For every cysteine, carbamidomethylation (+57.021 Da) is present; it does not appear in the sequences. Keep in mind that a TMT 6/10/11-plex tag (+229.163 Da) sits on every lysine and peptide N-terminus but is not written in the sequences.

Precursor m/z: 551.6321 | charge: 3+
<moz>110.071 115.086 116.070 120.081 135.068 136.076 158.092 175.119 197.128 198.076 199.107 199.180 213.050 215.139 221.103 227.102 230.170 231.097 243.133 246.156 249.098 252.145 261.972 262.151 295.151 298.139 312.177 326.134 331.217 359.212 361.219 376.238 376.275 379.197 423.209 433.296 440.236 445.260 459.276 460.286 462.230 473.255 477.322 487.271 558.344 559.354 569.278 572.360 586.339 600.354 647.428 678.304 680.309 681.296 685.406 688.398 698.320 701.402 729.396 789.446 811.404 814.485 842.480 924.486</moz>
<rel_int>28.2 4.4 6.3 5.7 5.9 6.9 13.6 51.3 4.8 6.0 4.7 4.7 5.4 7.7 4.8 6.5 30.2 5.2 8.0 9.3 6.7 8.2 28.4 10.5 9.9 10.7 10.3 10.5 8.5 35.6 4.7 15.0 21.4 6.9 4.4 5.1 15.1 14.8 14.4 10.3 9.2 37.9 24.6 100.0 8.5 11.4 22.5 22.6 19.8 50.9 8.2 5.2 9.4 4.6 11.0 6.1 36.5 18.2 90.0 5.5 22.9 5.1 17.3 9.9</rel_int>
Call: EQLQ(deam)LLEEQHR (0.99)
Chemical formula: C68[13C]4H118N19[15N]O24 | Monoisotopic mass: 1651.8732 Da | Precursor error: +0.7 ppm | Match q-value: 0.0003 | Organism: Homo sapiens
Fragment annotation:
- 175.12: y1
- 312.18: y2
- 440.24: y3
- 569.28: y4
- 698.32: y5
- 811.40: y6
- 924.49: y7
- 359.21: b1
- 487.27: b2
- 600.35: b3
- 729.40: b4
- 842.48: b5
- 158.09: y1-NH3
- 295.15: y2-NH3
- 423.21: y3-NH3
- 680.31: y5-H2O
- 681.30: y5-NH3
- 331.22: a1
- 459.28: a2
- 572.36: a3
- 701.40: a4
- 814.49: a5
- 215.14: int(LQ(deam)-CO)
- 243.13: int(LQ(deam))
- 110.07: immonium H
- 230.17: cleaved tag

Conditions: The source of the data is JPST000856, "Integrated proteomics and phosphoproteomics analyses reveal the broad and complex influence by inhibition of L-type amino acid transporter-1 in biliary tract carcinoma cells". Origin (species): Homo sapiens. Experimental condition: strain: HuCCT1; material: biliary tract cancer cells; extract: whole proteome. Digested with trypsin. Tandem mass spectra were obtained on Q Exactive.